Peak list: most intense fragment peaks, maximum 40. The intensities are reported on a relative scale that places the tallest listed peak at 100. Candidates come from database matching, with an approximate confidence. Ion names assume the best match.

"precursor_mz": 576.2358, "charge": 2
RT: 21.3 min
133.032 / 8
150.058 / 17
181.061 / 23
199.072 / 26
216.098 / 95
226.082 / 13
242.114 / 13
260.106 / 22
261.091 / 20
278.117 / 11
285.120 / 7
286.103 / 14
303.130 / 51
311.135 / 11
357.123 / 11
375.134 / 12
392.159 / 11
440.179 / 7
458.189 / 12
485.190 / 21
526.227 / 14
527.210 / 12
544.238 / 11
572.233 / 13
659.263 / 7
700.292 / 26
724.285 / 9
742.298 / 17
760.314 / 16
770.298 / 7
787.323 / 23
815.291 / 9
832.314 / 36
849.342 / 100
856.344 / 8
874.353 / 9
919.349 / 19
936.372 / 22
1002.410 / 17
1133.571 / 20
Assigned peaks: 150.058 [y1 +M]; 278.117 [y2 +Q]; 392.159 [y3 +N]; 849.342 [y8]; 936.372 [y9 +S]; 216.098 [b2 +SQ]; 303.130 [b3 +S]; 544.238 [b6 +PGS]; 760.314 [b8 +SE]; 874.353 [b9 +N]; 1002.410 [b10 +Q]; 260.106 [y2-H2O]; 261.091 [y2-NH3]; 375.134 [y3-NH3]; 832.314 [y8-NH3]; 919.349 [y9-NH3]; 199.072 [b2-NH3]; 285.120 [b3-H2O]; 286.103 [b3-NH3]; 440.179 [b5-NH3]; 526.227 [b6-H2O]; 527.210 [b6-NH3]; 742.298 [b8-H2O]; 856.344 [b9-H2O]; 242.114 [int. SPG]; 458.189 [int. PGSSE]; 572.233 [int. PGSSEN]
Possible identities:
- SQSPGSSENQM, probability 99%
Mods: none | Calculated monoisotopic mass: 1150.4561 Da | Share of listed intensity explained: 76% | Backbone bonds with an ion: 6 of 10 | Order not shown by the fragments: S1-Q2, P4-S6, S7-E8

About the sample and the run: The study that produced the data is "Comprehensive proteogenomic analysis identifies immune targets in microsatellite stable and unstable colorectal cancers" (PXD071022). Origin (species): Homo sapiens. Frozen tumour tissue was homogenised and lysed in CHAPS. MHC I complexes were immunoprecipitated with W6/32, eluted with acid and peptides desalted on C18 stage tips. Runs used a nanoLC Aurora 25 cm C18 column with a 106 min gradient on an Orbitrap Ascend in DDA mode. No enzymatic digestion preceded the measurement of these peptides. Spectrometer: Orbitrap Ascend.